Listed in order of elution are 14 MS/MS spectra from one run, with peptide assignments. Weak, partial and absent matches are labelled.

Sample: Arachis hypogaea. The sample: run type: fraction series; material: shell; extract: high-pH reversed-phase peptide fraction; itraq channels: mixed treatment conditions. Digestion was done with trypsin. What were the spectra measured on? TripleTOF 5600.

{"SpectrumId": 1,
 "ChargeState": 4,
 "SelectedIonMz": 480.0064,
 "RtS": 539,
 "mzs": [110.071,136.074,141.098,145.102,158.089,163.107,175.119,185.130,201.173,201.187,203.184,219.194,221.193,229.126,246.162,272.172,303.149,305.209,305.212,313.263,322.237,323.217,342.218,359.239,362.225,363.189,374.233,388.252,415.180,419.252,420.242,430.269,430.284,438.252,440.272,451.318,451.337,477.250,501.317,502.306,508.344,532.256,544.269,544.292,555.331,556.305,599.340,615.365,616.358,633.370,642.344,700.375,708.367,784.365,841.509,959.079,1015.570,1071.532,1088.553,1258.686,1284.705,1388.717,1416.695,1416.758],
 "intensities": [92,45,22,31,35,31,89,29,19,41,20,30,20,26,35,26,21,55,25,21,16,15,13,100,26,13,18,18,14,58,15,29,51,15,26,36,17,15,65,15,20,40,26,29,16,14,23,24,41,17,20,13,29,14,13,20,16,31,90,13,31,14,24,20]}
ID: (+304.21)-NHYRPDLTNAALAR with an M+1 precursor (confidence 95%)
Ion assignments: 110.071 is imm(H); 136.074 is imm(Y); 158.089 is y1-NH3; 175.119 is y1; 229.126 is y2-NH3; 305.212 is cleaved tag; 342.218 is y3-NH3; 359.239 is y3; 363.189 is b6 3+; 419.252 is b1; 430.284 is y4; 501.317 is y5; 532.256 is int. YRPD; 544.292 is b6 2+; 556.305 is b2; 599.340 is y11 2+; 615.365 is y6; 642.344 is b8-H2O 2+; 708.367 is b9 2+

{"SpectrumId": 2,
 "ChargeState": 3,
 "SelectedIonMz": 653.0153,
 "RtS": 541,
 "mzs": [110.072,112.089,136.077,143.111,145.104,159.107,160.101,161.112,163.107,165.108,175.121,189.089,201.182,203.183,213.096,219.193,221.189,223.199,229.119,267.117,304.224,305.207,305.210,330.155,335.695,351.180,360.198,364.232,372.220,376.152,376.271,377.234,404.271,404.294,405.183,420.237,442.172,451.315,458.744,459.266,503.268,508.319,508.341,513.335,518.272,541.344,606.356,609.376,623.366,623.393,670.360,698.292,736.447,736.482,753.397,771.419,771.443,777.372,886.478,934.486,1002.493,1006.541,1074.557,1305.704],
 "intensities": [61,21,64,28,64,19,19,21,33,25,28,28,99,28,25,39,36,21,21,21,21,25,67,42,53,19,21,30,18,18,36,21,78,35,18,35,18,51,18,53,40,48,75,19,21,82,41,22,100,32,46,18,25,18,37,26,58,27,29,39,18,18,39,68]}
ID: (+304.21)-VHETYASELN(+0.98)GK(+304.21) (confidence 99%)
Ion assignments: 110.072 is imm(H); 136.077 is imm(Y); 305.210 is cleaved tag; 335.695 is b3 2+; 451.315 is y1; 458.744 is b5-H2O 2+; 503.268 is b6 2+; 508.341 is y2; 513.335 is a2; 541.344 is b2; 623.366 is y3; 736.447 is y4; 771.419 is b4; 934.486 is b5; 1006.541 is y7-NH3; 1074.557 is b7-H2O

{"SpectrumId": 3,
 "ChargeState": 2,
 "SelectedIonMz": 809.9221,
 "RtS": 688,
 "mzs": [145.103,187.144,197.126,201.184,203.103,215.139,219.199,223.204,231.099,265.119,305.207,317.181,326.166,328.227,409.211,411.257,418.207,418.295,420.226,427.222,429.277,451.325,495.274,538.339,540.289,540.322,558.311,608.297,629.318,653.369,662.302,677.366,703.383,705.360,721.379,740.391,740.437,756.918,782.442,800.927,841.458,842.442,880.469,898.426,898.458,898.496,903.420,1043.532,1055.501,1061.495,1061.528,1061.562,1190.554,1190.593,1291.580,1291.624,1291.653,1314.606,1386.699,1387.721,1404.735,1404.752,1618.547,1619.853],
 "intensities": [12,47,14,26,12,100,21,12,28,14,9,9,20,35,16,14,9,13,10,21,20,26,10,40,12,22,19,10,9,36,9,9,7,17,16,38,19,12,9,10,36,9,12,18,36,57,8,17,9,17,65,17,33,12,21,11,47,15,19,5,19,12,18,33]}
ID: TIITEYGTSDSK(+304.21) (confidence 99%)
Ion assignments: 187.144 is a2; 197.126 is b2-H2O; 215.139 is b2; 328.227 is b3; 411.257 is b4-H2O; 429.277 is b4; 451.325 is y1; 558.311 is b5; 653.369 is y3; 721.379 is b6; 800.927 is p-H2O 2+; 841.458 is y5; 880.469 is y6-H2O; 1043.532 is y7-H2O; 1061.528 is y7; 1190.593 is y8; 1291.624 is y9; 1386.699 is y10-H2O; 1404.735 is y10

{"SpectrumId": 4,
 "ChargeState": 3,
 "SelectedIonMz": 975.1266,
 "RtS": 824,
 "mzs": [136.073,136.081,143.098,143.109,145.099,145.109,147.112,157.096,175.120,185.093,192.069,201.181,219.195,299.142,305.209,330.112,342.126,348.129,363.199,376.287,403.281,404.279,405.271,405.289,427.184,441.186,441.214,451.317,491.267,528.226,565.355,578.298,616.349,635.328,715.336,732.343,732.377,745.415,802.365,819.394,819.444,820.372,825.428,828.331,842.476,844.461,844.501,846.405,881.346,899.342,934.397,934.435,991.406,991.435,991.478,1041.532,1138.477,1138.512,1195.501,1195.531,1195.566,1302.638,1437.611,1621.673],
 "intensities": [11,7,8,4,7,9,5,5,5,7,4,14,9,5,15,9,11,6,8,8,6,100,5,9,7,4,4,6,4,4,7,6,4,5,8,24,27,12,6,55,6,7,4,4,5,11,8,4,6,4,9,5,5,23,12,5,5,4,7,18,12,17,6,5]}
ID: (+304.21)-VPDEVSQN(+0.98)GAPSNQGFGDSPGSQSTR (confidence 80%)
Ion assignments: 157.096 is int. PS-CO; 175.120 is y1; 185.093 is int. PS; 342.126 is int. PDE; 363.199 is y3; 376.287 is a1; 404.279 is b1; 491.267 is y4; 528.226 is int. PDEVS; 578.298 is y5; 616.349 is b3; 715.336 is y7-NH3; 732.377 is y7; 745.415 is b4; 802.365 is y8-NH3; 819.394 is y8; 844.461 is b5; 934.435 is y9; 991.435 is y10; 1041.532 is b7-H2O; 1138.512 is y11; 1195.531 is y12; 1302.638 is b10; 1437.611 is y14

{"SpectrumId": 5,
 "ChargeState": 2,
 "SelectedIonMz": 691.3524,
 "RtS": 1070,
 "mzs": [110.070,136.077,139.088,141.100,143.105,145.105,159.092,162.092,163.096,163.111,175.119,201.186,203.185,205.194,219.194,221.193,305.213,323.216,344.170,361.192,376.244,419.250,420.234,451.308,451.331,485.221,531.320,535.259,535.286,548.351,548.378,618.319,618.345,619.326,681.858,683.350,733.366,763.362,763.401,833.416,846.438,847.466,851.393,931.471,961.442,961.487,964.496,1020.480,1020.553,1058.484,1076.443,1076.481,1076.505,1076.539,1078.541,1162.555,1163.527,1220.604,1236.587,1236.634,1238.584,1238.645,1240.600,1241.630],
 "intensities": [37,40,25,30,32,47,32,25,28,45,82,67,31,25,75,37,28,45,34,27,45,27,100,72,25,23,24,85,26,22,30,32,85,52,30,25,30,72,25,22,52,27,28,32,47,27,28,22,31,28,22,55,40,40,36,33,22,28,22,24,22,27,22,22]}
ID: (+304.21)-DDIDSVAWR with an M+1 precursor (confidence 99%)
Ion assignments: 159.092 is imm(W); 175.119 is y1; 305.213 is cleaved tag; 344.170 is y2-NH3; 361.192 is y2; 420.234 is b1; 535.259 is b2; 618.345 is y5; 681.858 is p-H2O 2+; 733.366 is y6; 846.438 is y7; 931.471 is b6-H2O; 961.487 is y8

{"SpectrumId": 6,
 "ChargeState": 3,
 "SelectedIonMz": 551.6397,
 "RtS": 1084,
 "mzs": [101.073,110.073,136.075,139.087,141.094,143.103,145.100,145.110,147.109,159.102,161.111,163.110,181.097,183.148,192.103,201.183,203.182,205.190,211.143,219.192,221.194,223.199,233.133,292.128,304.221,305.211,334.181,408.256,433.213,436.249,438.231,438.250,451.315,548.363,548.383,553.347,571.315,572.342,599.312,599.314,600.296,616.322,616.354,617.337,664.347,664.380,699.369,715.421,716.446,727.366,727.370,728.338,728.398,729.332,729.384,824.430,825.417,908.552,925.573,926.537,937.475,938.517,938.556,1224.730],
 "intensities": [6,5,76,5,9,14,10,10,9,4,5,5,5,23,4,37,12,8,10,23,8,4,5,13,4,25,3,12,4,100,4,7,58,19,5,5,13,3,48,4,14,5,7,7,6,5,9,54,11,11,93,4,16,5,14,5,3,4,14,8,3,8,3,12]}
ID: (+304.21)-MYQPLYTK(+304.21) with an M+1 precursor (confidence 95%)
Ion assignments: 136.075 is imm(Y); 183.148 is int. PL-CO; 211.143 is int. PL; 292.128 is int. YQ; 305.211 is cleaved tag; 408.256 is a1; 436.249 is b1; 451.315 is y1; 571.315 is a2; 599.314 is b2; 699.369 is a3; 715.421 is y3; 727.370 is b3; 824.430 is b4; 908.552 is y5-NH3; 925.573 is y5

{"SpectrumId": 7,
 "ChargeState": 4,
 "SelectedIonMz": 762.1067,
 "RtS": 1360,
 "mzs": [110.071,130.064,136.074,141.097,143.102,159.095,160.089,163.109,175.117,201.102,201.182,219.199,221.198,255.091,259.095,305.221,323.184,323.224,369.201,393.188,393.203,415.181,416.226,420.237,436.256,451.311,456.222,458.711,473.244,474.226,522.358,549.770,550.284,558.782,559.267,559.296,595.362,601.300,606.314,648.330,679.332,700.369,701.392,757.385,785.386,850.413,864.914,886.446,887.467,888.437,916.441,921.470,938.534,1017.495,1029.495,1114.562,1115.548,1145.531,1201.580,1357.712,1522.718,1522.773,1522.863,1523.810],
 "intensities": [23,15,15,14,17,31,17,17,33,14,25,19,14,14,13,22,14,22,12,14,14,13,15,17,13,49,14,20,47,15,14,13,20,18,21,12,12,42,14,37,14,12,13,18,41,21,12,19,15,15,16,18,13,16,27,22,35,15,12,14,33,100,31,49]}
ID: (+304.21)-DNNHMISLQQNENSPMWVQGPGSR with an M+2 precursor (confidence 50%); else (+304.21)-DNNHMISLQQNEN(+0.98)SPMWVQGPGSR with an M+1 precursor (confidence 45%)
A deamidated peptide is hard to tell from a heavier isotope of the unmodified one.
Ion assignments (best match): 110.071 is imm(H); 160.089 is y3 2+; 175.117 is y1; 393.203 is b4 2+; 415.181 is int. PMW; 416.226 is y4; 420.237 is b1; 456.222 is y5-NH3; 458.711 is b5 2+; 473.244 is y5; 549.770 is b7-H2O 2+; 558.782 is b7 2+; 601.300 is y6; 606.314 is b8-H2O 2+; 648.330 is b3; 679.332 is b9 2+; 700.369 is y7; 757.385 is a4; 785.386 is b4; 864.914 is b12 2+; 886.446 is y8; 916.441 is b5; 1017.495 is y9; 1029.495 is b6; 1114.562 is y10; 1201.580 is y11

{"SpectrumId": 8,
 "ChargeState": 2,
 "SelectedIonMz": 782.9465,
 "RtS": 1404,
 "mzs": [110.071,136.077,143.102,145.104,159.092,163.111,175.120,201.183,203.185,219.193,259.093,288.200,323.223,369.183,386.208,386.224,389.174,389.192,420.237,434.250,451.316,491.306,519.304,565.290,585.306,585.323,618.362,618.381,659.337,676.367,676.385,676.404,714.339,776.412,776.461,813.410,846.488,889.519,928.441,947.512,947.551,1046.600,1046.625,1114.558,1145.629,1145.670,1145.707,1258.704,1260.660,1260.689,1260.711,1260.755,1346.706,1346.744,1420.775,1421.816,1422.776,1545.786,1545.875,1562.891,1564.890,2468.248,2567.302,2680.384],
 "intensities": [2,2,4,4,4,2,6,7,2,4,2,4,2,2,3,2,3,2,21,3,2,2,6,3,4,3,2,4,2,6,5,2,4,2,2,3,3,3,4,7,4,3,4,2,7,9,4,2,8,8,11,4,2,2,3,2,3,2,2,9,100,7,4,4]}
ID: (+304.21)-DVVTGIPYQIR (confidence 99%)
Ion assignments: 136.077 is imm(Y); 175.120 is y1; 288.200 is y2; 420.237 is b1; 491.306 is a2; 519.304 is b2; 618.381 is b3; 676.385 is y5; 776.461 is b5; 846.488 is y7; 889.519 is b6; 1046.600 is y9; 1145.670 is y10; 1260.689 is b9-NH3

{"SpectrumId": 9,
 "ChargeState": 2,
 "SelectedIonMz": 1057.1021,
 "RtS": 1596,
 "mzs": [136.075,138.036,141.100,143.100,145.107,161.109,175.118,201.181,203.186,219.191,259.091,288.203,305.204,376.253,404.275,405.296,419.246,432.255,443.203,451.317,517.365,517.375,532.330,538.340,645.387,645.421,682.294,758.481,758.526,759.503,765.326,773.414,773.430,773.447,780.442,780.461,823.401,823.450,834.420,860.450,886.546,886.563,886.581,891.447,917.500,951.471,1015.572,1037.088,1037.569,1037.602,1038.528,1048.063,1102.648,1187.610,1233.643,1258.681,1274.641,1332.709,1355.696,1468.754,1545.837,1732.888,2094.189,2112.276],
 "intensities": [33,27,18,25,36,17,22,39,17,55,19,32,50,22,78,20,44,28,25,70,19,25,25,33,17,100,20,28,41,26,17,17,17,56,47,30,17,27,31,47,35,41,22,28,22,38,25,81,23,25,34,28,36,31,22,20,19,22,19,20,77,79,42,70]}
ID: (+304.21)-VIQLQSEMVGNASK(+304.21) with an M+1 precursor (confidence 95%)
Ion assignments: 404.275 is b1; 451.317 is y1; 517.365 is b2; 538.340 is y2; 645.421 is b3; 780.461 is y5; 886.563 is b5; 1102.648 is b7

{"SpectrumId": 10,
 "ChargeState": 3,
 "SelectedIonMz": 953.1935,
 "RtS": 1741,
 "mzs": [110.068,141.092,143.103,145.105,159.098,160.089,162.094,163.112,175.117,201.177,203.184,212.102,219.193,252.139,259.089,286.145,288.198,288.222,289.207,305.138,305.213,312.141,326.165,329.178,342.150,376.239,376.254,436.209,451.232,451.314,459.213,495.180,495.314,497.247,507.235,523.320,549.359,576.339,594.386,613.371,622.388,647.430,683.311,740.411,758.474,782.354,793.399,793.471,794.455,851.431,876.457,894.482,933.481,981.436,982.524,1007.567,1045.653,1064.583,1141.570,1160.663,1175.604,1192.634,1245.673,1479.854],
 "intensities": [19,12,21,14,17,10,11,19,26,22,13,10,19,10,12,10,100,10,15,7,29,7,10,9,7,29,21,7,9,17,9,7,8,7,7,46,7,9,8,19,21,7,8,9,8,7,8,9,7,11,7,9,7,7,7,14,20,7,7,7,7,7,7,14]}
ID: (+304.21)-AFVGNTIGQAN(+0.98)GVYDK(+304.21)PLDLR (confidence 75%); else (+304.21)-AFVGNTIGQANGVYDK(+304.21)PLDLR with an M+1 precursor (confidence 10%)
A deamidated peptide is hard to tell from a heavier isotope of the unmodified one.
Ion assignments (best match): 175.117 is y1; 288.198 is y2; 326.165 is int. PLD; 329.178 is int. NTI; 376.254 is b1; 495.314 is a2; 523.320 is b2; 594.386 is a3; 613.371 is y5; 622.388 is b3; 740.411 is y10 2+; 894.482 is b6; 982.524 is y15 2+; 1007.567 is b7; 1045.653 is y6; 1064.583 is b8; 1160.663 is y7; 1175.604 is b9-NH3; 1192.634 is b9; 1245.673 is b10-H2O; 1479.854 is y10

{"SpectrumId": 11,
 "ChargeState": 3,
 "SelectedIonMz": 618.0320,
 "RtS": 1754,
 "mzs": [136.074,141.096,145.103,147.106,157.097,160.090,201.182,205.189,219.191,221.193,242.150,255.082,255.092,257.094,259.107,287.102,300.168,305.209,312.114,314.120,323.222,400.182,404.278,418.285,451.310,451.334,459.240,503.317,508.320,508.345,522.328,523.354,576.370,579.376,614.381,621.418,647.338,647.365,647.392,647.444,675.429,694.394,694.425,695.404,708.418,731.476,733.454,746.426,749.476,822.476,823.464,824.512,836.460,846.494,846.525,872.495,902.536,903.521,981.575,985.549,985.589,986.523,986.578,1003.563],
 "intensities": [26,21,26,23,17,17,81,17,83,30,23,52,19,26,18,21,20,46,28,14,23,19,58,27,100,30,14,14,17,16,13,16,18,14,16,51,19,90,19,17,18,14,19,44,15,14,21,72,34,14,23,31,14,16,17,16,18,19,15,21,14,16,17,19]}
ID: (+304.21)-VQDVVGTVQGIK(+304.21) with an M+1 precursor (confidence 98%)
Ion assignments: 305.209 is cleaved tag; 404.278 is b1; 451.310 is y1; 621.418 is y3; 647.365 is b3; 746.426 is b4; 749.476 is y4; 985.549 is b7-H2O; 986.523 is b7-NH3; 1003.563 is b7

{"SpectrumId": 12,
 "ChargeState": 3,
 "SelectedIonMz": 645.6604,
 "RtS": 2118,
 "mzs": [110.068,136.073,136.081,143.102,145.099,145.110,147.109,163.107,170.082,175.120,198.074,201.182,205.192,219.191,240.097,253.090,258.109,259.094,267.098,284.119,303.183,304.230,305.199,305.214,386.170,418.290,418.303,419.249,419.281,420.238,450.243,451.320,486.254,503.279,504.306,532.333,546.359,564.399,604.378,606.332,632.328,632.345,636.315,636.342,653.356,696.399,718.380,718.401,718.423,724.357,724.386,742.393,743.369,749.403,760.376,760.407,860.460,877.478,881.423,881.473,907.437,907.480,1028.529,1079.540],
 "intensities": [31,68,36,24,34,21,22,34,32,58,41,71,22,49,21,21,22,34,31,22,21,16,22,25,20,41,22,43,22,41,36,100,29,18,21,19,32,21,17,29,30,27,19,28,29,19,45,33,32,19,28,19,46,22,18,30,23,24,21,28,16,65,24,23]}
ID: (+304.21)-LQGN(+0.98)YFFQEQLSR (confidence 98%)
Ion assignments: 175.120 is y1; 305.214 is cleaved tag; 418.303 is b1; 546.359 is b2; 632.345 is y5; 718.401 is b4; 742.393 is y6-H2O; 743.369 is y6-NH3; 760.407 is y6; 881.473 is b5; 907.480 is y7; 1028.529 is b6

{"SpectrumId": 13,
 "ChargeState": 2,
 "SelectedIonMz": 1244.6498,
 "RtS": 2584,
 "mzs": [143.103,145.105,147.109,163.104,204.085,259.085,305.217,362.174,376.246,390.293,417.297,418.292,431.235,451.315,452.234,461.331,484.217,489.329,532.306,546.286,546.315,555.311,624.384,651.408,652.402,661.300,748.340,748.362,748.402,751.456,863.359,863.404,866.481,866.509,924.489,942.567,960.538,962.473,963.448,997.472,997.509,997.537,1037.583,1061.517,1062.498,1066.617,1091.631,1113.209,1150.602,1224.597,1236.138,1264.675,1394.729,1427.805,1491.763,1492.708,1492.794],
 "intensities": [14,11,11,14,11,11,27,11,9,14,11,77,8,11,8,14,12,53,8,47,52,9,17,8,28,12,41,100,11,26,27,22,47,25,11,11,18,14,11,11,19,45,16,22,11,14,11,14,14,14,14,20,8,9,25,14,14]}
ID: (+304.21)-IAYVDMPGIYVVN(+0.98)SDGSNLR (confidence 80%); else (+304.21)-IAYVDMPGIYVVNSDGSNLR with an M+1 precursor (confidence 5%)
A deamidated peptide is hard to tell from a heavier isotope of the unmodified one.
Ion assignments (best match): 418.292 is b1; 461.331 is a2; 489.329 is b2; 652.402 is b3; 748.362 is y7; 751.456 is b4; 866.481 is b5; 962.473 is y9; 997.537 is b6; 1061.517 is y10; 1224.597 is y11; 1236.138 is p-NH3 2+; 1264.675 is b9; 1491.763 is y14

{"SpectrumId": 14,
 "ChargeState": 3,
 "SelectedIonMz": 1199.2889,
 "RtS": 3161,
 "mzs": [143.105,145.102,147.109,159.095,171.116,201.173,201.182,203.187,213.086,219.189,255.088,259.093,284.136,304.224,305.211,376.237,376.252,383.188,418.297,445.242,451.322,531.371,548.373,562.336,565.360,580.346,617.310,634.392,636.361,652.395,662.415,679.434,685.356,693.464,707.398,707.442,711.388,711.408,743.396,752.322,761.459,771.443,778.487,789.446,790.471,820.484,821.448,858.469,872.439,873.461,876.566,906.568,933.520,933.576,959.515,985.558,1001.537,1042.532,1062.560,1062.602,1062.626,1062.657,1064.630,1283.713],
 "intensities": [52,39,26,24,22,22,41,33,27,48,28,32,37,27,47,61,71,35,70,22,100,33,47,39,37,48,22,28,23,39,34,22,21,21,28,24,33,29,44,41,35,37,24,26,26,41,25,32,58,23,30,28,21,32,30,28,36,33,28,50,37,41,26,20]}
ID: (+304.21)-APYALLEPGLDGNGGTIVDSGSTFTFMEK(+304.21) (confidence 90%)
Ion assignments: 305.211 is cleaved tag; 376.252 is b1; 451.322 is y1; 636.361 is b3; 707.398 is b4; 711.408 is y3; 820.484 is b5; 858.469 is y4; 933.576 is b6; 959.515 is y5; 1062.602 is b7